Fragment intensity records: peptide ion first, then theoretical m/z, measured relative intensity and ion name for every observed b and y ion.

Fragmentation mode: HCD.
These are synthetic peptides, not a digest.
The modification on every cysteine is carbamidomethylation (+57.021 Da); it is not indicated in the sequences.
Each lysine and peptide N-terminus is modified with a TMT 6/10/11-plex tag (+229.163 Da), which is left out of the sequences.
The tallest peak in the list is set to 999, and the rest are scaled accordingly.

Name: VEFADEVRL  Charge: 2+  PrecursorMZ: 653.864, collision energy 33
132.102 20 y1
288.203 40 y2
329.239 310 b1
387.271 999 y3
458.281 280 b2
516.314 639 y4
588.317 340 b8++
605.350 130 b3
631.341 50 y5
676.387 140 b4
702.378 60 y6
791.414 679 b5
849.446 130 y7
920.456 559 b6
978.489 170 y8
1019.525 80 b7

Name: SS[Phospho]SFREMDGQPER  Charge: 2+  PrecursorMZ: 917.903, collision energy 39
175.119 420 y1
317.202 80 b1
401.214 140 y3
529.273 20 y4
559.256 20 y9++
586.294 999 y5
632.791 10 y10++
676.307 50 y11++
701.321 30 y6
766.326 20 b11++
832.362 50 y7
961.404 40 y8

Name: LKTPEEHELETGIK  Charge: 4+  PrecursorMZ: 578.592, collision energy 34
376.276 370 y1
401.284 40 b3++
431.924 470 b7+++
474.938 949 b8+++
489.360 150 y2
512.633 300 b9+++
514.331 220 b5++
546.381 410 y3
555.647 300 b10+++
578.332 170 y8++
578.853 999 b6++
589.329 40 b11+++
608.337 60 b12+++
647.429 440 y4
711.903 310 b8++
768.445 60 b9++
776.472 260 y5
832.967 60 b10++
889.556 140 y6
912.001 10 b12++
1018.598 30 y7
1156.698 30 b6

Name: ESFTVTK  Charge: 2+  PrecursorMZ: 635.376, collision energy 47
359.213 999 b1
376.276 659 y1
446.245 759 b2
477.323 709 y2
576.392 220 y3
593.313 609 b3
677.440 140 y4
694.361 689 b4
793.429 190 b5
824.508 60 y5
894.477 50 b6
911.540 100 y6

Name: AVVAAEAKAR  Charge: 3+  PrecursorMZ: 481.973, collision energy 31
175.119 320 y1
246.156 20 y2
301.207 150 b1
302.211 20 y3++
337.729 999 y4++
400.276 180 b2
402.250 40 y5++
437.769 80 y6++
473.288 120 y7++
499.344 230 b3
522.822 150 y8++
570.381 290 b4
572.356 260 y9++
599.882 380 b8++
635.400 450 b9++
641.418 210 b5
770.461 280 b6
803.494 30 y5
874.531 30 y6